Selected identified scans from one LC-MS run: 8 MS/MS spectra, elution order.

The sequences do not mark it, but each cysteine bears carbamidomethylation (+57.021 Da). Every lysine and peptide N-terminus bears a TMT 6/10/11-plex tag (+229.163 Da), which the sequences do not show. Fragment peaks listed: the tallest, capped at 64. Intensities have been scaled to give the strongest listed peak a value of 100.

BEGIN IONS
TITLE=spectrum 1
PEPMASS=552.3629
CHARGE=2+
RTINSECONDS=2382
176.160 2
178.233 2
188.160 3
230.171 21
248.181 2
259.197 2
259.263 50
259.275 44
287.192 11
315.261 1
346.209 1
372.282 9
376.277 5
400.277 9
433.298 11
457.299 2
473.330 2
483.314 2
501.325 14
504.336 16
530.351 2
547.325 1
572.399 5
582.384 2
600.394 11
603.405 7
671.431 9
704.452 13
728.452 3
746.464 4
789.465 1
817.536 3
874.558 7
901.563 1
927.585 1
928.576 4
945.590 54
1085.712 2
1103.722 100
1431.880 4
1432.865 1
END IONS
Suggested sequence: GITVAGK - secure
Modified residues: only the fixed ones
Calculated monoisotopic mass: 1102.7116 Da
Bonds covered: 6 of 6
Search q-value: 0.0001
Taxon: Bacillus subtilis
Precursor neutral mass: 1102.711 Da
Stretches of unproven order: none
Assigned peaks: 230.171 = cleaved tag, 259.197 = a1, 287.192 = b1, 372.282 = a2, 376.277 = y1, 400.277 = b2, 433.298 = y2, 473.330 = a3, 483.314 = b3-H2O, 501.325 = b3, 504.336 = y3, 572.399 = a4, 582.384 = b4-H2O, 600.394 = b4, 603.405 = y4, 671.431 = b5, 704.452 = y5, 728.452 = b6, 817.536 = y6, 1103.722 = precursor

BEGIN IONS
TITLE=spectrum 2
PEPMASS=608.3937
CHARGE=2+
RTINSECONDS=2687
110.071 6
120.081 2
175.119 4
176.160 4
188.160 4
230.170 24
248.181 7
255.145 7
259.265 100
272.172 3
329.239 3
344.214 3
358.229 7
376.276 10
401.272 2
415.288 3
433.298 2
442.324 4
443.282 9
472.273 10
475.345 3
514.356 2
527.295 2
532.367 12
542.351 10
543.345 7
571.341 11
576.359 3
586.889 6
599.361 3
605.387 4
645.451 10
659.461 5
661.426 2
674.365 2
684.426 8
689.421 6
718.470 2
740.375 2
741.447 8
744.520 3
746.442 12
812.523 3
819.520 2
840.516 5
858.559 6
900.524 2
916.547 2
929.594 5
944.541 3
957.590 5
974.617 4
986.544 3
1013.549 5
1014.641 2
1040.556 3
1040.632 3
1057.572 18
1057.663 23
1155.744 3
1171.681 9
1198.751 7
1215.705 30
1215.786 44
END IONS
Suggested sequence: QNVLGVK - secure
Modified residues: only the fixed ones
Calculated monoisotopic mass: 1214.7753 Da
Bonds covered: 6 of 6
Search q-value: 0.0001
Taxon: Bacillus subtilis
Precursor neutral mass: 1214.773 Da
Stretches of unproven order: none
Assigned peaks: 230.170 = cleaved tag, 358.229 = b1, 376.276 = y1, 472.273 = b2, 475.345 = y2, 514.356 = y3-H2O, 532.367 = y3, 543.345 = a3, 571.341 = b3, 645.451 = y4, 684.426 = b4, 741.447 = b5, 744.520 = y5, 812.523 = a6, 840.516 = b6, 858.559 = y6, 1215.786 = precursor

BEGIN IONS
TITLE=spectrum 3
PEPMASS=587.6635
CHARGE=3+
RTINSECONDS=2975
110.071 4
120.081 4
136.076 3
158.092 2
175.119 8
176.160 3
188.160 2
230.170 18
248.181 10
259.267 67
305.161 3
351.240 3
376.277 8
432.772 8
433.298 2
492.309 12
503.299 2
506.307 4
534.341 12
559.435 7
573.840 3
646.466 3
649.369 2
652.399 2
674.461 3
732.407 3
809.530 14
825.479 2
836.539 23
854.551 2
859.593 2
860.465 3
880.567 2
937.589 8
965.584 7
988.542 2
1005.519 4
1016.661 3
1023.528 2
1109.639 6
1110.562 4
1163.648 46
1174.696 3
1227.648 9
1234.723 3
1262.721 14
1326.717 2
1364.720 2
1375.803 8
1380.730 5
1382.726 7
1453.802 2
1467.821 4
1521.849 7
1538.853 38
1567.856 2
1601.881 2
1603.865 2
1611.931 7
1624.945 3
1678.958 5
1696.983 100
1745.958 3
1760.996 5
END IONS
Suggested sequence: KSYQM[Oxidation]DVLFR - probable
Modified residues: oxidation on M5
Calculated monoisotopic mass: 1759.9697 Da
Bonds covered: 6 of 9
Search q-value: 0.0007
Taxon: Bacillus subtilis
Precursor neutral mass: 1759.969 Da
Stretches of unproven order: K1-S2, Y3-Q4, L8-F9
Assigned peaks: 120.081 = immonium F, 136.076 = immonium Y, 158.092 = y1-NH3, 175.119 = y1, 230.170 = cleaved tag, 305.161 = y2-NH3, 534.341 = y4, 559.435 = a1, 646.466 = a2, 649.369 = y5, 674.461 = b2, 732.407 = y6-CH4SO, 809.530 = a3, 860.465 = y7-CH4SO, 937.589 = a4, 965.584 = b4, 1023.528 = y8-CH4SO, 1110.562 = y9-CH4SO, 1163.648 = b6-CH4SO, 1227.648 = b6, 1262.721 = b7-CH4SO, 1326.717 = b7, 1375.803 = b8-CH4SO

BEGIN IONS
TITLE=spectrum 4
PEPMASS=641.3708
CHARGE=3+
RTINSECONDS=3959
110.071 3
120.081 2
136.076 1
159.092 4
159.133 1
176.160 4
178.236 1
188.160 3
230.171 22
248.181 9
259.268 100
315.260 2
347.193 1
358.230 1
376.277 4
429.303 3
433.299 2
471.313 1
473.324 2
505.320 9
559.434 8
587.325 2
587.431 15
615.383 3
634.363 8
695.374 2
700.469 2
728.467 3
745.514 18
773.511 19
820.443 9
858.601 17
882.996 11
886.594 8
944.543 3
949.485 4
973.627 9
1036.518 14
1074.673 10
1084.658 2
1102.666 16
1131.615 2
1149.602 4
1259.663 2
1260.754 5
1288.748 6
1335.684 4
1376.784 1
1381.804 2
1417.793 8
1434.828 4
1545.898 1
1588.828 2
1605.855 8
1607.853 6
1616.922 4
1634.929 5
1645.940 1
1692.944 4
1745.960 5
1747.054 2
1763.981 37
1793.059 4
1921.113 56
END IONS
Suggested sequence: KWISEWEKE - secure
Modified residues: only the fixed ones
Calculated monoisotopic mass: 1921.0918 Da
Bonds covered: 7 of 8
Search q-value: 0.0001
Taxon: Bacillus subtilis
Precursor neutral mass: 1921.091 Da
Stretches of unproven order: K8-E9
Assigned peaks: 159.092 = immonium W, 230.171 = cleaved tag, 505.320 = y2, 559.434 = a1, 587.431 = b1, 634.363 = y3, 745.514 = a2, 773.511 = b2, 820.443 = y4, 858.601 = a3, 886.594 = b3, 949.485 = y5, 973.627 = b4, 1036.518 = y6, 1074.673 = a5, 1084.658 = b5-H2O, 1102.666 = b5, 1149.602 = y7, 1260.754 = a6, 1288.748 = b6, 1335.684 = y8, 1417.793 = b7

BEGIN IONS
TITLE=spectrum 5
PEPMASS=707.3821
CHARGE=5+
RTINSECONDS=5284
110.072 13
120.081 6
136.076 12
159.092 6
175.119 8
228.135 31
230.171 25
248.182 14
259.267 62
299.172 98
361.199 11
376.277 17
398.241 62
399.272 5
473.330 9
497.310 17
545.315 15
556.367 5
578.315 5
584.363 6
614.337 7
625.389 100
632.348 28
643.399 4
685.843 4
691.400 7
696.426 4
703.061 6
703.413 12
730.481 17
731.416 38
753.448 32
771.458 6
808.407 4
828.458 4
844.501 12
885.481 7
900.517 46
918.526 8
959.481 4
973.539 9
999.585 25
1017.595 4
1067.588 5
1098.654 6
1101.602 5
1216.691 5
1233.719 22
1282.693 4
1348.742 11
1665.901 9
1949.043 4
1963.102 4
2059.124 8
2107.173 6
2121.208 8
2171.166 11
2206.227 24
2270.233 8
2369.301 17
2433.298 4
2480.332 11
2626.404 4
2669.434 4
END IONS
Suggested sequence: SIDSVIEQYVSVVRPM[Oxidation]HNQFVEPTKR - probable
Modified residues: oxidation on M16
Calculated monoisotopic mass: 3531.8914 Da
Bonds covered: 9 of 25
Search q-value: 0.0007
Taxon: Bacillus subtilis
Precursor neutral mass: 3531.874 Da
Stretches of unproven order: S1-D3, Y9-N18, Q19-E22, P23-K25
Assigned peaks: 110.072 = immonium H, 120.081 = immonium F, 136.076 = immonium Y, 175.119 = y1, 230.171 = cleaved tag, 545.315 = b3, 614.337 = b4-H2O, 632.348 = b4, 730.481 = y4, 731.416 = b5, 844.501 = b6, 973.539 = b7, 1101.602 = b8, 1216.691 = y8-NH3, 1233.719 = y8

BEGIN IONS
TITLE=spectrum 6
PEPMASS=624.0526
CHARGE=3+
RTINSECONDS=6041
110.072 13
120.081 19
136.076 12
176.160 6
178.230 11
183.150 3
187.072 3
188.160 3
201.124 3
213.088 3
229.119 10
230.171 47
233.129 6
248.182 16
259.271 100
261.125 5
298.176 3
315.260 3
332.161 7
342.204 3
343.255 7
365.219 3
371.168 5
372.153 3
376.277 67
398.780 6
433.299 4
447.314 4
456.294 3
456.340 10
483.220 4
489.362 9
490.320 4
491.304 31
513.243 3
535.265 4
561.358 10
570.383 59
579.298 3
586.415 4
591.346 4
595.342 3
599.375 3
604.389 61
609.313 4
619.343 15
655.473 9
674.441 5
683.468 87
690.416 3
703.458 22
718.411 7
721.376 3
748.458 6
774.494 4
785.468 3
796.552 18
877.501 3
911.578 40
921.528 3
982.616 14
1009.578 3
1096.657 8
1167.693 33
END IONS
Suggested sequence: LLNIIDANAVLDK - secure
Modified residues: only the fixed ones
Calculated monoisotopic mass: 1869.1341 Da
Bonds covered: 12 of 12
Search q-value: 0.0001
Taxon: Bacillus subtilis
Precursor neutral mass: 1869.136 Da
Stretches of unproven order: none
Assigned peaks: 187.072 = internal DA, 201.124 = internal ID-CO, 229.119 = internal ID, 230.171 = cleaved tag, 315.260 = a1, 342.204 = internal IID, 343.255 = b1, 372.153 = internal DANA, 376.277 = y1, 456.340 = b2, 491.304 = y2, 570.383 = b3, 604.389 = y3, 655.473 = a4, 683.468 = b4, 703.458 = y4, 774.494 = y5, 796.552 = b5, 911.578 = b6, 982.616 = b7, 1096.657 = b8, 1167.693 = b9

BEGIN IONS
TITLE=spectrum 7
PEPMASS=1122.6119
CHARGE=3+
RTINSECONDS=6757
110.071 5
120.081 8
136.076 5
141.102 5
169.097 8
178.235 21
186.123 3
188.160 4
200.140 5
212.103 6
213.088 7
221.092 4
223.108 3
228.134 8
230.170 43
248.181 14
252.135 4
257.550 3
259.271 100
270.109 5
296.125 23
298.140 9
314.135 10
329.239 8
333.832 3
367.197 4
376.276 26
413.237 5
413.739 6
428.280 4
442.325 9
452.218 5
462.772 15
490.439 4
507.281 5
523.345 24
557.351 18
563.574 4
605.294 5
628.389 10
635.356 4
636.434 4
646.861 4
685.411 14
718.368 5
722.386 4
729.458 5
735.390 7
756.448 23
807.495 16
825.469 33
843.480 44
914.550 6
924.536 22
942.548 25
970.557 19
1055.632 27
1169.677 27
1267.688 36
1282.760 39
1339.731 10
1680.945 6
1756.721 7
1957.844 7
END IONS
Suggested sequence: VIDAGASVINLPDTVGYLAPAEYGNIFK - probable
Modified residues: only the fixed ones
Calculated monoisotopic mass: 3364.8324 Da
Bonds covered: 17 of 27
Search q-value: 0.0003
Taxon: Bacillus subtilis
Precursor neutral mass: 3364.814 Da
Stretches of unproven order: P12-A19, P20-E22, G24-N25
Assigned peaks: 120.081 = immonium F, 136.076 = immonium Y, 141.102 = internal AP-CO, 169.097 = internal AP, 200.140 = internal IN-CO, 213.088 = internal PD, 221.092 = internal GY, 228.134 = internal IN, 230.170 = cleaved tag, 296.125 = internal PDT-H2O, 298.140 = internal PAE, 314.135 = internal PDT, 329.239 = b1, 376.276 = y1, 442.325 = b2, 523.345 = y2, 557.351 = b3, 628.389 = b4, 636.434 = y3, 685.411 = b5, 756.448 = b6, 807.495 = y5, 825.469 = b7-H2O, 843.480 = b7, 914.550 = a8, 924.536 = b8-H2O, 942.548 = b8, 970.557 = y6, 1055.632 = b9, 1169.677 = b10, 1267.688 = y9, 1282.760 = b11

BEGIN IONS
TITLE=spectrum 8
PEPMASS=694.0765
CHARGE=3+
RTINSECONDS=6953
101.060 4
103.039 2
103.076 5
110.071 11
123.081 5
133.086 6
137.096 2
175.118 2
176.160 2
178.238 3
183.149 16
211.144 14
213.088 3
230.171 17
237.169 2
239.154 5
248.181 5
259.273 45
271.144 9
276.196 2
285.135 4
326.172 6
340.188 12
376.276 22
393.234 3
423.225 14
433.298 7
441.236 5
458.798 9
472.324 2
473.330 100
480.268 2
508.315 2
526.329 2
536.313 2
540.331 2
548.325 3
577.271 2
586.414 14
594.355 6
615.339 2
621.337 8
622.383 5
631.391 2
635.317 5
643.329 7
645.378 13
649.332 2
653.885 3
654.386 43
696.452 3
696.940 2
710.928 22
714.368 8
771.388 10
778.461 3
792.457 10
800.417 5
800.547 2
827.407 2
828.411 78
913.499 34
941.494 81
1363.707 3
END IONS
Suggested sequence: YSYAGGIPLETLIPK - secure
Modified residues: only the fixed ones
Calculated monoisotopic mass: 2079.2022 Da
Bonds covered: 11 of 14
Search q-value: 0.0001
Taxon: Bacillus subtilis
Precursor neutral mass: 2079.208 Da
Stretches of unproven order: P8-E10, T11-L12
Assigned peaks: 183.149 = internal IP-CO, 211.144 = internal IP, 230.171 = cleaved tag, 237.169 = y2^2+, 340.188 = internal PLE, 376.276 = y1, 393.234 = b1, 441.236 = internal PLET, 473.330 = y2, 480.268 = b2, 586.414 = y3, 615.339 = a3, 643.329 = b3, 714.368 = b4, 771.388 = b5, 800.417 = a6, 800.547 = y5, 828.411 = b6, 913.499 = a7, 941.494 = b7, 1363.707 = b11-H2O

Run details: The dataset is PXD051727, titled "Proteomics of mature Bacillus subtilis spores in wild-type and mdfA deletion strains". Organism: Bacillus subtilis PY79. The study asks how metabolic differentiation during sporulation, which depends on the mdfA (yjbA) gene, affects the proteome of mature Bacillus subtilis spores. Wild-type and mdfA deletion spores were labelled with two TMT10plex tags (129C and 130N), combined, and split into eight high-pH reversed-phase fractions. The sample: strain: PY79; material: mature spores; extract: high pH reversed-phase peptide fraction; fraction: 6. Digestion was done with trypsin. Instrument | Orbitrap Fusion.